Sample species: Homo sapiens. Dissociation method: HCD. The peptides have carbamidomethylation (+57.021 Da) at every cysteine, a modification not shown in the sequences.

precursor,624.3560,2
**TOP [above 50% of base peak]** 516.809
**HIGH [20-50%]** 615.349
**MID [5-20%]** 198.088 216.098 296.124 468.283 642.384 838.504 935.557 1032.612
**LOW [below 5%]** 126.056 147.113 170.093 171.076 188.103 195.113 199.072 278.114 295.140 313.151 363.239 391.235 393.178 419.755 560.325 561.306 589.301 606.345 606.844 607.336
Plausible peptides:
1. QSPPPVPGEVLK (0.99)
Taxon: Homo sapiens; Neutral mass: 1246.697 Da
Peak identities: 516.809: y10++; 615.349: parent-H2O++; 642.384: y6+; 1032.612: y10+; 935.557: y9+; 838.504: y8+; 468.283: y9++; 198.088: b2-H2O+; 296.124: b3-NH3+; 216.098: b2+; 589.301: b6-NH3+; 391.235: internal-PPPV; 560.325: y11++; 188.103: a2+; 393.178: b4-NH3+; 147.113: y1+; 195.113: internal-PP; 419.755: y8++; 313.151: b3+; 295.140: b3-H2O+; 199.072: b2-NH3+